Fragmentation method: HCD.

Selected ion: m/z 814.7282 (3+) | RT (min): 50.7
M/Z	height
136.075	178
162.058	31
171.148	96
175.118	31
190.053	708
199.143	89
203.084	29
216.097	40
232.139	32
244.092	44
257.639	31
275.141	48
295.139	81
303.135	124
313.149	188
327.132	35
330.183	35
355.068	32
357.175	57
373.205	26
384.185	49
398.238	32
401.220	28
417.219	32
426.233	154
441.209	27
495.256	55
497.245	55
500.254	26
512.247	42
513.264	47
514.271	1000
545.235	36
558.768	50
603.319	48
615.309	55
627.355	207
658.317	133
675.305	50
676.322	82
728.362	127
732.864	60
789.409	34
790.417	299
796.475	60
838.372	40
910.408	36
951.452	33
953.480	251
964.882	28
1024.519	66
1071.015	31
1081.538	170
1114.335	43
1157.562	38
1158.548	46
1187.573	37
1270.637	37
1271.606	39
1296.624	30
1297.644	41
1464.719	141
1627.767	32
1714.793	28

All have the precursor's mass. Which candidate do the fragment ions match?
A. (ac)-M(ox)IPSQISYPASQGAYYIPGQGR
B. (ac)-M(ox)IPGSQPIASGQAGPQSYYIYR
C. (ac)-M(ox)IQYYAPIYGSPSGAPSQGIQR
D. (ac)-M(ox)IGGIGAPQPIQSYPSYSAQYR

Option A. The b and y ion matches total 17 for A, 5 for B, 3 for C and 5 for D.

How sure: firm, 99%
Assignments: y5 514.271, b1 190.053, y7 790.417, y8 953.480, y6 627.355, int. PSQ 313.149, imm Y 136.075, y10 1081.538, int. IPSQ 426.233, y14 1464.719, b6 728.362, b2 303.135, int. PSQ-H2O 295.139, y9 1024.519, y14^2 732.864, y5-NH3 497.245, int. PASQ 384.185, a2 275.141, int. PSQIS 513.264, int. PASQGA 512.247, b12-CH4SO 1297.644, int. SQ 216.097, int. YY 327.132, y15 1627.767, y4 417.219, y2 232.139, a1 162.058, y1 175.118, y5^2 257.639, y12 1296.624, int. PASQG 441.209